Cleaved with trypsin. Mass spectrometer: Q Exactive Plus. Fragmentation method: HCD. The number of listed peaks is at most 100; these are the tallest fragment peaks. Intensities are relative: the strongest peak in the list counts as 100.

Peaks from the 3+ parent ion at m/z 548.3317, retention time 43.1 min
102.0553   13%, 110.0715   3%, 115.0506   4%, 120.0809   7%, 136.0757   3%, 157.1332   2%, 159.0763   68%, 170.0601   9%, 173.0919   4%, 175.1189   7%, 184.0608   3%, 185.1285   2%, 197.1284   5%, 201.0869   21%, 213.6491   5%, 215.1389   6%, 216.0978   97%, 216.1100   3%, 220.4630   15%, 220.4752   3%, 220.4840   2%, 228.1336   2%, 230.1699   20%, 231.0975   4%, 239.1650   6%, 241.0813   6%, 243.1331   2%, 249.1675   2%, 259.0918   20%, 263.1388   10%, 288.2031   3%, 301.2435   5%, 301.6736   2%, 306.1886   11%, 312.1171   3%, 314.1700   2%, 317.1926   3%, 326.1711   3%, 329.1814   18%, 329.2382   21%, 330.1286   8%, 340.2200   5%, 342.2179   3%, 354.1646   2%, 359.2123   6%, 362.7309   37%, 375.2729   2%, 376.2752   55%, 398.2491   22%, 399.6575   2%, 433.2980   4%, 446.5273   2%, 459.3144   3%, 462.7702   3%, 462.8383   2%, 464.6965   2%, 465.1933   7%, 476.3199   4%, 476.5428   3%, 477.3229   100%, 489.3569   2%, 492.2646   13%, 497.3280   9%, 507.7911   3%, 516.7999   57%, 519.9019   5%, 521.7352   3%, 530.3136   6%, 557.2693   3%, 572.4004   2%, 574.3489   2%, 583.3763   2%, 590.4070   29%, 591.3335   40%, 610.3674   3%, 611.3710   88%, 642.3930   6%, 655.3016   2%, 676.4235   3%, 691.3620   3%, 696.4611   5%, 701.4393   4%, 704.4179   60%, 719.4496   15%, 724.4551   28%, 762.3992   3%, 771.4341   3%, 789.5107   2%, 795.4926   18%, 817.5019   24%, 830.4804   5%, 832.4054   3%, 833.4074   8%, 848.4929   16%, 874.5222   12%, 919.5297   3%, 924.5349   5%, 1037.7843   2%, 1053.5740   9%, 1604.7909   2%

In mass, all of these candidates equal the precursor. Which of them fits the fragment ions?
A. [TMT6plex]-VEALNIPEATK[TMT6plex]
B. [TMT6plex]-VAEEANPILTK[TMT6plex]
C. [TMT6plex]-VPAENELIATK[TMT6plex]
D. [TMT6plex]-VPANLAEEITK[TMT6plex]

Choice D, [TMT6plex]-VPANLAEEITK[TMT6plex]. Tally of matched b and y ions: 5 for A, 6 for B, 5 for C and 14 for D.

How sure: confident, 99%
Matched peaks: y1 (376.2752); y2 (477.3229); y2(2+) (239.1650); y3 (590.4070); y4 (719.4496); y5 (848.4929); y6 (919.5297); b1 (329.2382); b3 (497.3280); b4 (611.3710); b5 (724.4551); b6 (795.4926); b7 (924.5349); b8 (1053.5740); y2-H2O (459.3144); y3-H2O (572.4004); y4-H2O (701.4393); y5-H2O (830.4804); a1 (301.2435); a4 (583.3763); a5 (696.4611); AEE-H2O internal (312.1171); LAE internal (314.1700); AEE internal (330.1286); E immonium (102.0553); whole tag (230.1699)